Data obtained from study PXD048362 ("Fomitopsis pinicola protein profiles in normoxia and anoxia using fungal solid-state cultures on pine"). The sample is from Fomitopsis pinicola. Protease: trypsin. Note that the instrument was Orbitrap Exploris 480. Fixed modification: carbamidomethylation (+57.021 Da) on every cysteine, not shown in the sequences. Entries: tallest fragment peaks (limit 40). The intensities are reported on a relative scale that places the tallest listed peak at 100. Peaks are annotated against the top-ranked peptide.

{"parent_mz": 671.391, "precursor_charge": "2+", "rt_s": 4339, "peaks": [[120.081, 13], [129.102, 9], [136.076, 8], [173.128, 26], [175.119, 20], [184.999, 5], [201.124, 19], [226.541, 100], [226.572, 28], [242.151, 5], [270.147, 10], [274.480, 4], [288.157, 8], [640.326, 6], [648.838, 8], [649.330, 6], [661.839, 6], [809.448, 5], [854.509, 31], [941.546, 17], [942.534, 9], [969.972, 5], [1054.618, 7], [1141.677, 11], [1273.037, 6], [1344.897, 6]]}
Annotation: 173.13 is a2, 175.12 is y1, 201.12 is b2, 270.15 is b3-H2O, 288.16 is b3, 854.51 is y7, 941.55 is y8, 1054.62 is y9, 1141.68 is y10
Best candidate: SLSLSPQVLIER
Match confidence: 0.90
Next best: n/a
PTMs: none; Explained intensity: 39%; Backbone bonds with an ion: 5 of 11; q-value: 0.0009; Measured neutral mass: 1340.767 Da